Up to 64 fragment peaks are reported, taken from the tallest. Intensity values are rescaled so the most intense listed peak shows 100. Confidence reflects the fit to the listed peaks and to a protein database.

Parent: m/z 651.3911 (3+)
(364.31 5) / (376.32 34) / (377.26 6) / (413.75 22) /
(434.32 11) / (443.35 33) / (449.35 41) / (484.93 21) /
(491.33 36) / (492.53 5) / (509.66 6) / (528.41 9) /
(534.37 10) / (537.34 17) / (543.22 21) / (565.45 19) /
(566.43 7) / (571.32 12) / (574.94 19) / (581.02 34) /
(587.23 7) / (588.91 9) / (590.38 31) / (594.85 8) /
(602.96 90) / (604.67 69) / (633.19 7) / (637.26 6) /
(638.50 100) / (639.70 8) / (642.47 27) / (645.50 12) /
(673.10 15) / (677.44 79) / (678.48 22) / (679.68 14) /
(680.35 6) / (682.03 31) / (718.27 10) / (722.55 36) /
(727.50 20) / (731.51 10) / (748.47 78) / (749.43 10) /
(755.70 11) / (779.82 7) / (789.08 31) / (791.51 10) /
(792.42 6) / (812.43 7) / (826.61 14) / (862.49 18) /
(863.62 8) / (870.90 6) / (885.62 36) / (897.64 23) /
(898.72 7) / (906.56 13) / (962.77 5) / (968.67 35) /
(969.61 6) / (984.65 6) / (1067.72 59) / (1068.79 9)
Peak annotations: y1 = 376.32, y2 = 491.33, y3 = 590.38, y4 = 677.44, y5 = 748.47, y6 = 885.62, y6²⁺ = 443.35, y7 = 984.65, y8²⁺ = 528.41, y14²⁺ = 812.43, b3 = 571.32, b5 = 727.50, b6 = 826.61, b7 = 897.64, b7²⁺ = 449.35, b8 = 968.67, b8²⁺ = 484.93, b9 = 1067.72, b9²⁺ = 534.37, b10²⁺ = 602.96, b11²⁺ = 638.50, b12²⁺ = 682.03, b14²⁺ = 789.08, b12-H2O²⁺ = 673.10, b13-H2O²⁺ = 722.55, b13²⁺ or y5-NH3 = 731.51, p-H2O³⁺ = 645.50, y1+i = 377.26, y2+i = 492.53, y4+i = 678.48, y5+i = 749.43, b7+i = 898.72, b8+i = 969.61, b9+i = 1068.79
Interpretation: [TMT6plex]-VLEGVVAAVHASVDK[TMT6plex]
Confidence: very strong, 99%
Chemical formula: C82[13C]8H152N20[15N]2O25 | Theoretical neutral mass: 1951.1508 Da | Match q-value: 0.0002 | Order not shown by the fragments: L2-E3, G4-V5

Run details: Species sampled: Homo sapiens. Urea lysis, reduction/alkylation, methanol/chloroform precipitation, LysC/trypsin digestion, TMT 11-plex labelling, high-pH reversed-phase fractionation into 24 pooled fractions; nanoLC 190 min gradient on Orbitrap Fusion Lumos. The sample: run type: fraction series; strain: Jurkat; material: cells; health: T-cell acute lymphoblastic leukemia cell line; time: 4 hours; tmt channels: vehicle (DMSO) x3, ALV1 1 µM, ALV2 1 µM; fraction: 22. Protease for the digest: trypsin. The fragmentation method was CID, and the measurements were made on Orbitrap Fusion Lumos. Low-resolution MS/MS; allow 0.5 m/z on fragment masses.